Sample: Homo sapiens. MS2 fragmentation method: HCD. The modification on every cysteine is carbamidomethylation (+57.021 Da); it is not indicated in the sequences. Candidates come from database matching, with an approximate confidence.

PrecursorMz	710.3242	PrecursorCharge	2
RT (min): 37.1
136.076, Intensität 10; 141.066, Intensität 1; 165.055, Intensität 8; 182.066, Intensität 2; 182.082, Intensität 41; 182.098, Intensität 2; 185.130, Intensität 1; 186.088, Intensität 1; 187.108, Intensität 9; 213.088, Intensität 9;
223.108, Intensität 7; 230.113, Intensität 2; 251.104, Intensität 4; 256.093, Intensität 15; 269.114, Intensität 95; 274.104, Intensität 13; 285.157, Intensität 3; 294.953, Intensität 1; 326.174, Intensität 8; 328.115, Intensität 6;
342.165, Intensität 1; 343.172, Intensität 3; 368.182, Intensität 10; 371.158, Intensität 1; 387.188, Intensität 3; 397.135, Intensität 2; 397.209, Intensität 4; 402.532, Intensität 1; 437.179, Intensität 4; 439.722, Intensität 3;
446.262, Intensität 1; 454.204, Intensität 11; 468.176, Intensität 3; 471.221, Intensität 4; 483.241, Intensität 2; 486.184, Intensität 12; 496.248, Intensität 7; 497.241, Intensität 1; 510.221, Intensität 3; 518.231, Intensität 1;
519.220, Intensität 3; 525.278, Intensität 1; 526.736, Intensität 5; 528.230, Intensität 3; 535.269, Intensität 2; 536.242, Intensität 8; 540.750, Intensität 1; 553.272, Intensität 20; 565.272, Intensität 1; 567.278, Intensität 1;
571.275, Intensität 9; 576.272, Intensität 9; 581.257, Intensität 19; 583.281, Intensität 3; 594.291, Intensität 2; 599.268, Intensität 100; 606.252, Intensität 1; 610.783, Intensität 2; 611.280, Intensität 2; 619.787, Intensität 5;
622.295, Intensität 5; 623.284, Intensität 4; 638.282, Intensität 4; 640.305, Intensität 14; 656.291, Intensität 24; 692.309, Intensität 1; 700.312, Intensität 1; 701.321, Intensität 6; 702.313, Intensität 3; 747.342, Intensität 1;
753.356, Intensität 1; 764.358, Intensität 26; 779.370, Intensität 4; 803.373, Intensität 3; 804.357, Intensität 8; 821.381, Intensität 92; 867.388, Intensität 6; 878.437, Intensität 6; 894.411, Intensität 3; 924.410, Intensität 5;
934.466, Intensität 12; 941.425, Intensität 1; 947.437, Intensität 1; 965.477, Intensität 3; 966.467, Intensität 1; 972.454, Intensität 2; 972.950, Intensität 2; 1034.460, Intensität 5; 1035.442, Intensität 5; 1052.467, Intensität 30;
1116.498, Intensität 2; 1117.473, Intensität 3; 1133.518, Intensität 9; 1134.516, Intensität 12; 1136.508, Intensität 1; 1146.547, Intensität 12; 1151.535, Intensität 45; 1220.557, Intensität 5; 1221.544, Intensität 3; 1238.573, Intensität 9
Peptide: ASDPDLGPNGQVSY - secure, 99%
PTMs: none
Elemental formula: C60H90N16O24
Monoisotopic mass: 1418.6314 Da
Bond coverage: 10 of 13
Organism: Homo sapiens
Order not shown by the fragments: A1-D3, P8-N9
Peak labels: 599.268 b6 | 269.114 y2 | 821.381 y8 | 1151.535 b12 | 182.082 y1 | 1052.467 b11 | 764.358 y7 | 656.291 b7 | 581.257 b6-H2O | 256.093 b3-H2O | 274.104 b3 | 934.466 y9 | 1134.516 b12-NH3 | 1146.547 y11 | 486.184 b5 | 368.182 y3 | 136.076 immonium Y | 213.088 int(DP) | 1238.573 b13 | 571.275 a6 | 187.108 int(VS) | 1133.518 b12-H2O | 326.174 int(PDL) | 804.357 y8-NH3 | 536.242 y5-NH3 | 328.115 int(DPD) | 867.388 b9 | 701.321 parent-H2O++ | 1034.460 b11-H2O | 1035.442 b11-NH3 | 924.410 b10 | 1220.557 b13-H2O | 251.104 y2-H2O | 638.282 b7-H2O | 1221.544 b13-NH3 | 583.281 int(PNGQVS) | 803.373 y8-H2O | 285.157 int(GQV) | 468.176 b5-H2O | 594.291 int(PDLGPN) | 141.066 b2-H2O | 186.088 int(GQ) | 371.158 b4